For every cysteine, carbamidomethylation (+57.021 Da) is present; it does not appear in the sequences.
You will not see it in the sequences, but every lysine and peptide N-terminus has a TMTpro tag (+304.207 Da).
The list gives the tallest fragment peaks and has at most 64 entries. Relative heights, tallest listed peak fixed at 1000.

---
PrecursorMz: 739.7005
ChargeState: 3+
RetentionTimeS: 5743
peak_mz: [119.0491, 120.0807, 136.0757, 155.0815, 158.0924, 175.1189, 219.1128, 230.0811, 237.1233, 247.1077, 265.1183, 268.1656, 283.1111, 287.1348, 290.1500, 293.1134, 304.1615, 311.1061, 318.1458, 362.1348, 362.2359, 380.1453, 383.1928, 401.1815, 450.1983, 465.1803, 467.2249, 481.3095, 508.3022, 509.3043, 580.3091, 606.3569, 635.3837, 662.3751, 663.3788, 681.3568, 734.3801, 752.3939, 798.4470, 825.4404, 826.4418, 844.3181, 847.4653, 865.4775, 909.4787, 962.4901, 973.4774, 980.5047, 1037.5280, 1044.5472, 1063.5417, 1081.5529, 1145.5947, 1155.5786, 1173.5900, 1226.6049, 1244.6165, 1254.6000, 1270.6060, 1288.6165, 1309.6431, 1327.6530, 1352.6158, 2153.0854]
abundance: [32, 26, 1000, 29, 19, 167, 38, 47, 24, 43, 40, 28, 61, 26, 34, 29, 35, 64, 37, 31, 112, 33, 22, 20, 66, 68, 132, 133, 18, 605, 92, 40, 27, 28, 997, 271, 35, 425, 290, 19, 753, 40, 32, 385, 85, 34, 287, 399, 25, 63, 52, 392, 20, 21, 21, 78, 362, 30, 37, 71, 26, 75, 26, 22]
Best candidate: GFPGYM[Oxidation]YTDLATIYER (firm)
Modifications: oxidation on M6; Formula: C96[13C]7H150N20[15N]2O30S; Monoisotopic mass: 2216.0784 Da; Precursor error: +0.6 ppm; Matched intensity: 93%; Order not fixed by the main ion series: none
Ions assigned: y1 175.12, y2 304.16, y3 467.22, y4 580.31, y5 681.36, y6 752.39, y7 865.48, y8 980.50, y9 1081.55, y10 1244.62, b1 362.24, b2 509.30, b3 606.36, b4 663.38, b5 826.44, b6 973.48, b9 1352.62, y1-NH3 158.09, y2-NH3 287.13, y3-NH3 450.20, y6-H2O 734.38, y7-H2O 847.47, y8-H2O 962.49, y9-H2O 1063.54, y10-H2O 1226.60, y11-CH4SO 1327.65, b6-CH4SO 909.48, b8-CH4SO 1173.59, b9-CH4SO 1288.62, a2 481.31, a4 635.38, a5 798.45, int(PG) 155.08, int(YT-CO) 237.12, int(YT-H2O) 247.11, int(YT) 265.12, int(YM[Oxidation]-CO) 283.11, int(YE) 293.11, int(YM[Oxidation]) 311.11, int(PGY) 318.15, int(YTD-H2O) 362.13, int(YTD) 380.15, int(PGYM[Oxidation]) 465.18, F immonium 120.08, Y immonium 136.08

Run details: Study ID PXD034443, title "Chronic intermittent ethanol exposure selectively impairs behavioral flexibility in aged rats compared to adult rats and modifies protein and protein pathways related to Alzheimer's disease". Taxonomy: Rattus norvegicus. The sample: material: hippocampus; time: young adult (8 weeks old at start); tmt mix: ethanol gavage and water gavage rats; fraction: 7. Protein cleavage by trypsin. What were the spectra measured on? Q Exactive HF.